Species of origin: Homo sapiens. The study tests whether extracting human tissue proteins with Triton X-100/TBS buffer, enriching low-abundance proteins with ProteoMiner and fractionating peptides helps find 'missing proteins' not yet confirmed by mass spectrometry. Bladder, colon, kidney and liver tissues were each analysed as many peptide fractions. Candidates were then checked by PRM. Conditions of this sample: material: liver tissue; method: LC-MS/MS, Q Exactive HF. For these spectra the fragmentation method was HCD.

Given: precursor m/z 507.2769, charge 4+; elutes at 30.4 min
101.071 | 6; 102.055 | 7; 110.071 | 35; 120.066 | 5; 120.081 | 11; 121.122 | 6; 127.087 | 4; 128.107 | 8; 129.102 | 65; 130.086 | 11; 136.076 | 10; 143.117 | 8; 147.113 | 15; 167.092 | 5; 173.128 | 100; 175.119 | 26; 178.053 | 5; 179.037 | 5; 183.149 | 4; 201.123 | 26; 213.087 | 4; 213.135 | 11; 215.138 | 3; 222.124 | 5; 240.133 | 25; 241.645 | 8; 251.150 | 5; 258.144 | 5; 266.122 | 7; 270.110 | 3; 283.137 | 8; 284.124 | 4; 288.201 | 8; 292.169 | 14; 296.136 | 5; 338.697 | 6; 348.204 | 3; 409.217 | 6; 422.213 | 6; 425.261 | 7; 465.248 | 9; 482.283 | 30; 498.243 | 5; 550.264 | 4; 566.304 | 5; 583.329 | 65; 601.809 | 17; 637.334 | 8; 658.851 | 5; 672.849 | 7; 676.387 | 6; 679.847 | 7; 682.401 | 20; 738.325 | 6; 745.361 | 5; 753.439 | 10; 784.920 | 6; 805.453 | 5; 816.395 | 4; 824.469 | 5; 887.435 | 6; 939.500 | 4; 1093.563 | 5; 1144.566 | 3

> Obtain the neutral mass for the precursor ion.
Multiplying (m/z − 1.00728) by 4 gives a neutral mass of 2025.078 Da.

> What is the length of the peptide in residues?
19 residues long.

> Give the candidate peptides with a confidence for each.
SIEKPIHQGPDAAVTGHIR
Estimated confidence: 0.99

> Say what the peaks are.
y1 = 175.119 | y2 = 288.201 | y3 = 425.261 | y3²⁺ = 213.135 | y4 = 482.283 | y4²⁺ = 241.645 | y5 = 583.329 | y5²⁺ = 292.169 | y6 = 682.401 | y7 = 753.439 | y8 = 824.469 | y9 = 939.500 | y11 = 1093.563 | y13²⁺ = 679.847 | y15²⁺ = 784.920 | y16³⁺ = 566.304 | b2 = 201.123 | b7 = 805.453 | b11²⁺ = 601.809 | b12²⁺ = 637.334 | b13²⁺ = 672.849 | y4-NH3 = 465.248 | a2 = 173.128 | int PD = 213.087 | int EK-H2O = 240.133 | int IH = 251.150 | int EK = 258.144 | int HQ = 266.122 | int GPD = 270.110 | int QGP = 283.137 | int PDA = 284.124 | int TGH = 296.136 | int PIH = 348.204 | int TGHI = 409.217 | Q immonium = 101.071 | E immonium = 102.055 | H immonium = 110.071

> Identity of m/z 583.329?
m/z 583.329, ion y5, the last 5 residues (TGHIR), charge 1+.

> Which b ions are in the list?
b2, b7, b11, b12 and b13.

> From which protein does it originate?
Coatomer subunit beta (COPB1, P53618), residues 910 to 928.

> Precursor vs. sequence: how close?
The computed m/z is 507.2762; the error is therefore +1.4 ppm.